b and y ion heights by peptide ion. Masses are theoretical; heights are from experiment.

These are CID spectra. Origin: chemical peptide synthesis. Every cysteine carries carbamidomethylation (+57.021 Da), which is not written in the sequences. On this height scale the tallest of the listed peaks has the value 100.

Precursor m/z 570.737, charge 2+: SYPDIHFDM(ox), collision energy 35
251.103 8 b(2)
428.149 1 y(3)
445.689 100 y(7)++
463.182 2 b(4)
678.292 1 y(5)
890.371 36 y(7)
975.421 3 b(8)

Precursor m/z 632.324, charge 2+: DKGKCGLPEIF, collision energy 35
244.129 3 b(2)
279.170 6 y(2)
428.721 2 b(8)++
429.246 5 b(4)
493.242 18 b(9)++
505.266 35 y(4)
510.763 2 y(9)++
549.784 100 b(10)++
574.810 18 y(10)++
589.276 2 b(5)
618.350 3 y(5)
646.298 2 b(6)
759.382 55 b(7)
835.402 4 y(7)
856.435 4 b(8)
963.497 2 y(8)
985.477 14 b(9)
1020.518 19 y(9)
1098.561 3 b(10)

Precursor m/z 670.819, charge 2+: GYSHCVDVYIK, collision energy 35
221.092 2 b(2)
260.197 11 y(2)
308.124 2 b(3)
423.260 20 y(3)
445.183 14 b(4)
459.692 4 b(8)++
517.260 75 y(8)++
522.329 74 y(4)
541.224 8 b(9)++
560.776 100 y(9)++
597.766 3 b(10)++
605.214 14 b(5)
637.356 25 y(5)
642.308 5 y(10)++
704.282 12 b(6)
736.424 27 y(6)
819.309 75 b(7)
896.455 80 y(7)
918.377 34 b(8)
1033.514 17 y(8)
1081.441 50 b(9)
1120.546 14 y(9)
1194.525 41 b(10)

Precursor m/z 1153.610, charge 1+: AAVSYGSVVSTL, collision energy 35
492.245 2 b(5)
549.267 2 b(6)
605.350 1 y(6)
636.299 10 b(7)
662.372 11 y(7)
735.367 62 b(8)
825.435 18 y(8)
834.436 100 b(9)
912.467 30 y(9)
921.468 33 b(10)
1011.536 8 y(10)
1022.515 36 b(11)
1082.573 1 y(11)

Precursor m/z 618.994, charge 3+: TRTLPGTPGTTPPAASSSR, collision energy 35
338.175 5 y(7)++
364.208 5 b(7)++
386.701 75 y(8)++
436.215 4 y(4)
437.225 7 y(9)++
441.246 2 b(9)++
472.288 11 b(4)
487.749 2 y(10)++
491.769 10 b(10)++
507.252 4 y(5)
542.293 52 b(11)++
564.786 58 y(12)++
578.289 4 y(6)
590.820 6 b(12)++
675.342 15 y(7)
692.347 7 y(15)++
710.383 4 b(15)++
727.410 48 b(7)
753.899 1 b(16)++
772.395 100 y(8)
873.442 7 y(9)
881.484 1 b(9)
974.490 2 y(10)
982.532 4 b(10)
1031.512 1 y(11)
1083.579 23 b(11)
1128.564 1 y(12)

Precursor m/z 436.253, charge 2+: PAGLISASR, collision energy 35
169.097 21 b(2)
175.119 3 y(1)
226.119 20 b(3)
262.151 4 y(2)
333.188 10 y(3)
339.203 50 b(4)
420.220 71 y(4)
452.287 22 b(5)
533.304 100 y(5)
539.319 7 b(6)
610.356 1 b(7)
646.388 13 y(6)
703.410 91 y(7)
774.447 26 y(8)

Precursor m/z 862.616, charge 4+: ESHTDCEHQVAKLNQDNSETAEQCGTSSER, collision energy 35
285.611 1 b(5)++
304.162 4 y(2)
318.651 1 y(6)++
354.141 2 b(3)
391.194 13 y(3)
398.666 10 y(7)++
430.148 2 b(7)++
432.175 2 b(11)+++
455.188 6 b(4)
462.696 9 y(8)++
474.874 1 b(12)+++
478.226 35 y(4)
498.677 2 b(8)++
512.568 3 b(13)+++
527.217 4 y(9)++
550.583 2 b(14)+++
562.707 13 b(9)++
570.215 7 b(5)
579.273 20 y(5)
593.269 1 b(15)+++
612.241 9 b(10)++
613.259 14 y(11)++
631.611 7 b(16)+++
636.295 84 y(6)
647.759 13 b(11)++
669.626 5 b(17)+++
677.781 8 y(12)++
698.636 5 b(18)+++
718.650 3 y(19)+++
721.297 8 y(13)++
730.246 17 b(6)
742.329 21 y(20)+++
775.352 37 y(21)+++
778.318 15 y(14)++
796.325 100 y(7)
799.012 55 b(21)+++
818.038 6 y(22)+++
825.370 10 b(14)++
835.832 62 y(15)++
842.026 75 b(22)+++
884.712 46 b(23)+++
889.400 8 b(15)++
899.861 2 y(16)++
906.739 8 y(24)+++
924.384 64 y(8)
938.056 56 b(24)+++
946.913 11 b(16)++
957.063 20 b(25)+++
960.082 5 y(25)+++
990.746 36 b(26)+++
996.348 15 b(8)
998.425 7 y(26)+++
1003.935 8 b(17)++
1019.756 25 b(27)+++
1032.107 15 y(27)+++
1047.451 7 b(18)++
1048.767 8 b(28)+++
1053.427 50 y(9)
1077.472 6 y(19)++
1091.781 8 b(29)+++
1106.804 4 y(29)+++
1111.972 32 b(19)++
1112.990 17 y(20)++
1124.406 23 b(9)
1162.496 22 b(20)++
1198.014 23 b(21)++
1223.475 3 b(10)
1225.511 19 y(11)
1226.554 17 y(22)++
1262.536 24 b(22)++
1294.512 2 b(11)
1295.083 2 y(23)++
1326.565 14 b(23)++
1354.554 3 y(12)
1359.605 1 y(24)++
1441.586 2 y(13)
1555.629 2 y(14)

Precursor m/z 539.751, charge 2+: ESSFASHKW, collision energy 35
205.097 44 y(1)
333.192 56 y(2)
388.198 22 y(6)++
431.714 56 y(7)++
437.706 33 b(8)++
470.251 22 y(3)
475.230 44 y(8)++
522.219 100 b(5)
557.283 56 y(4)
628.320 56 y(5)
746.310 22 b(7)
775.389 22 y(6)
862.421 22 y(7)
874.405 67 b(8)

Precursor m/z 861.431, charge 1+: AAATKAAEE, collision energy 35
315.166 9 b(4)
443.261 15 b(5)
514.298 40 b(6)
547.272 13 y(5)
585.336 50 b(7)
648.320 22 y(6)
714.378 100 b(8)
719.357 14 y(7)

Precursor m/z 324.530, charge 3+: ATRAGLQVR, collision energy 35
173.092 10 b(2)
175.119 12 y(1)
200.619 4 b(4)++
201.627 16 y(3)++
229.130 4 b(5)++
258.169 11 y(4)++
274.187 78 y(2)
285.672 42 b(6)++
286.679 10 y(5)++
329.193 4 b(3)
349.701 37 b(7)++
399.235 1 b(8)++
400.230 79 b(4)
402.246 100 y(3)
450.772 48 y(8)++
457.252 18 b(5)
515.330 3 y(4)
570.336 19 b(6)

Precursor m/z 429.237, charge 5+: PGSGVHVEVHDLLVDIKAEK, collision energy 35
268.135 2 b(6)++
294.689 62 y(5)++
333.838 2 b(10)+++
347.193 7 y(3)
372.181 8 b(11)+++
382.190 2 b(8)++
401.737 1 y(7)++
409.875 10 b(12)+++
447.570 12 b(13)+++
458.279 3 y(8)++
460.601 4 y(12)+++
475.287 3 y(4)
480.593 3 b(14)+++
500.254 4 b(10)++
514.821 2 y(9)++
518.935 100 b(15)+++
536.638 2 y(14)+++
557.767 5 b(11)++
572.335 1 y(10)++
614.309 4 b(12)++
615.347 5 y(16)+++
670.852 5 b(13)++
777.899 2 b(15)++

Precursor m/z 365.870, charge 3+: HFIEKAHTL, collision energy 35
132.102 12 y(1)
185.608 3 y(3)++
233.150 29 y(2)
264.134 3 b(4)++
285.135 36 b(2)
328.182 27 b(5)++
349.695 3 y(6)++
398.219 17 b(3)
406.237 6 y(7)++
432.230 100 b(7)++
441.246 24 y(4)
479.771 17 y(8)++
482.754 59 b(8)++
527.261 20 b(4)
569.341 6 y(5)
698.383 5 y(6)
726.393 5 b(6)

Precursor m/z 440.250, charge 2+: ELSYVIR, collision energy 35
175.119 30 y(1)
243.134 9 b(2)
288.203 100 y(2)
319.187 19 y(5)++
375.729 6 y(6)++
387.271 87 y(3)
550.335 17 y(4)
592.298 4 b(5)
637.367 28 y(5)
705.382 15 b(6)
750.451 21 y(6)